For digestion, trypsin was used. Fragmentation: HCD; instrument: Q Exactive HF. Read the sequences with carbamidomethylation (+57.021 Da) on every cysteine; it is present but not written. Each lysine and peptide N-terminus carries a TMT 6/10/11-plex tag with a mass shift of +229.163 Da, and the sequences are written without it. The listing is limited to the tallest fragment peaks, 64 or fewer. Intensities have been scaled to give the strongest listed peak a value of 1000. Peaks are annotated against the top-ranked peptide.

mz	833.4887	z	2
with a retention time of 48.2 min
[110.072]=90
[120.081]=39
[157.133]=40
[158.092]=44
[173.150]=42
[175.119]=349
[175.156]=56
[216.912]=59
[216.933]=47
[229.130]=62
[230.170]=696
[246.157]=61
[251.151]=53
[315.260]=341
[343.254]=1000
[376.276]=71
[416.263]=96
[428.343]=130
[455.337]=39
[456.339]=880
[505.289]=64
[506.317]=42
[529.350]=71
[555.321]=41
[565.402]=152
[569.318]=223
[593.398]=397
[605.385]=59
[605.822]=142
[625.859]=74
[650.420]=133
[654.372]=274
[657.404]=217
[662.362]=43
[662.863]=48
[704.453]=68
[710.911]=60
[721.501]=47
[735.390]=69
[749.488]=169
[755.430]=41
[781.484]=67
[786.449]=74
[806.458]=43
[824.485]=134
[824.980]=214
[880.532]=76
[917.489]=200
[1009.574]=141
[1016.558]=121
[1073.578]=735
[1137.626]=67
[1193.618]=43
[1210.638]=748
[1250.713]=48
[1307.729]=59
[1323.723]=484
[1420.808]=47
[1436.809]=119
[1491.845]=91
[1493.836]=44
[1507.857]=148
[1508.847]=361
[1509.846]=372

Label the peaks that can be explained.
y1 +R 175.119 | y2 +A 246.157 | y4 +GI 416.263 | y5 +L 529.350 | y6 +Q 657.404 | y7 +E 786.449 | y8 +M 917.489 | y9 +V 1016.558 | y10 +G 1073.578 | y11 +H 1210.638 | y11^2 605.822 | y12 +L 1323.723 | y12^2 662.362 | b1 +L 343.254 | b2 +L 456.339 | b3 +H 593.398 | b4 +G 650.420 | b5 +V 749.488 | b6 +M 880.532 | b7 +E 1009.574 | b7^2 505.289 | b8 +Q 1137.626 | b8^2 569.318 | b9 +L 1250.713 | b9^2 625.859 | b10 +G 1307.729 | b10^2 654.372 | b11 +I 1420.808 | b11^2 710.911 | b12 +A 1491.845 | y1-NH3 158.092 | y2-NH3 229.130 | y11-NH3 1193.618 | a1 315.260 | a2 428.343 | a3 565.402 | precursor-H2O^2 824.485 | precursor-NH3^2 824.980 | int(LH) 251.151 | Imm-H 110.072 | tag ion 230.170 | y12^2 13C 662.863

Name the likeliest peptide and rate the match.
LLHGVMEQLGIAR (prob. 99%)

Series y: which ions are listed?
y1, y2, y4, y5, y6, y7, y8, y9, y10, y11 and y12.